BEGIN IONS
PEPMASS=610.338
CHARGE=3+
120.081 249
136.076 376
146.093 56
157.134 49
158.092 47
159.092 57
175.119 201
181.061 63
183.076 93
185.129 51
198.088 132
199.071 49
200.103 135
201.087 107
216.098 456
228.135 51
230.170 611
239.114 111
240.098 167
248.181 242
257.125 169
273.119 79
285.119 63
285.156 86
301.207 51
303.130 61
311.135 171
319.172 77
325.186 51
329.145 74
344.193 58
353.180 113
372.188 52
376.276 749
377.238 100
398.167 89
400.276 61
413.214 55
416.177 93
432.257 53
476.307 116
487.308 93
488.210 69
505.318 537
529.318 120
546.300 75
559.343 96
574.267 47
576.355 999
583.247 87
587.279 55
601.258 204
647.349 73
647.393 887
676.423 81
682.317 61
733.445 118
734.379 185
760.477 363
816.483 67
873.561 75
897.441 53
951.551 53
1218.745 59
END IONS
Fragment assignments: 157.134 internal-LA-CO; 183.076 b2-H2O; 185.129 internal-LA; 198.088 internal-SQ-H2O; 201.087 b2; 216.098 internal-SQ; 228.135 internal-VQ; 230.170 tag ion; 257.125 internal-QQ; 273.119 internal-SQG; 285.119 internal-SQS-H2O; 285.156 internal-QGV; 303.130 internal-SQS; 311.135 b3-H2O; 329.145 b3; 372.188 internal-SQGV; 376.276 y1; 398.167 b4-H2O; 413.214 internal-QGVQ; 416.177 b4; 487.308 y2-H2O; 505.318 y2; 576.355 y3; 583.247 b6-H2O; 601.258 b6; 647.393 y4; 682.317 b7-H2O; 760.477 y5; 873.561 y6
Top hit: (ac)-ASQSQGVQQLLAAEK(tmt), probability 0.99
Formula: C75[13C]4H134N21[15N]O27; Calculated monoisotopic mass: 1827.9893 Da; Cleavages seen: 10 of 14

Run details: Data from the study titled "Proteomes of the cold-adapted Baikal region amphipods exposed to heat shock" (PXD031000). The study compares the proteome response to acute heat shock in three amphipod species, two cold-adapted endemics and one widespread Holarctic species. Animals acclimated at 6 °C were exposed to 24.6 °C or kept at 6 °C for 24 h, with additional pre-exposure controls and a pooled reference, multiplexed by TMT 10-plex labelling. The proteins had been digested by trypsin. The data come from Q Exactive. Where isotope peaks gave a fragment's charge, it was converted to its singly charged m/z.